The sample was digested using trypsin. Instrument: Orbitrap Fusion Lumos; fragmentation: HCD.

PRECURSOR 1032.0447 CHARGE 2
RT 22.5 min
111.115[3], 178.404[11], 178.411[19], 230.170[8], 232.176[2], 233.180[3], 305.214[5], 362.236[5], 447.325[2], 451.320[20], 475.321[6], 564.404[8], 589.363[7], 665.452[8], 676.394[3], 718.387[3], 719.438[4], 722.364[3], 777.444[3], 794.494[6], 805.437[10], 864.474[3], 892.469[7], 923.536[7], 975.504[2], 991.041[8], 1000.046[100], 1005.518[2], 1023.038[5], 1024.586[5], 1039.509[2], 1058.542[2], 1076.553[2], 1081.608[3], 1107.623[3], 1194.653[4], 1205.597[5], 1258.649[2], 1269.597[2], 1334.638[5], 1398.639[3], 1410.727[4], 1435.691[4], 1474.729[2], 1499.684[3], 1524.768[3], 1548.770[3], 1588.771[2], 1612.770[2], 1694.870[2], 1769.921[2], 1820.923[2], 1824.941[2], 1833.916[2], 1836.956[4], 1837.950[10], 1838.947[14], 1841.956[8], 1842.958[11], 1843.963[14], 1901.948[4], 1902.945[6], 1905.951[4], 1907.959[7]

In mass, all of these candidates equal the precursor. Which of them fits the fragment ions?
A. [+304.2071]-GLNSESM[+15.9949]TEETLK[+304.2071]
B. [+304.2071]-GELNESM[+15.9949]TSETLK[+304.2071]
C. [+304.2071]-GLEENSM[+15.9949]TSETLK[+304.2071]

A, i.e. [+304.2071]-GLNSESM[+15.9949]TEETLK[+304.2071]. b and y ions with a match: 20 for A, 9 for B and 11 for C.

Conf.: 99%
Ion assignments:
451.32: y1
564.40: y2
665.45: y3
794.49: y4
923.54: y5
1024.59: y6
1258.65: y8
1474.73: y10
1588.77: y11
362.24: b1
475.32: b2
589.36: b3
676.39: b4
805.44: b5
892.47: b6
1039.51: b7
1269.60: b9
1398.64: b10
1499.68: b11
1612.77: b12
1107.62: y7-CH4SO
1194.65: y8-CH4SO
1410.73: y10-CH4SO
1524.77: y11-CH4SO
975.50: b7-CH4SO
1076.55: b8-CH4SO
1205.60: b9-CH4SO
1334.64: b10-CH4SO
1435.69: b11-CH4SO
1548.77: b12-CH4SO
447.33: a2
777.44: a5
864.47: a6
1000.05: precursor-CH4SO++
1023.04: precursor-H2O++
305.21: cleaved tag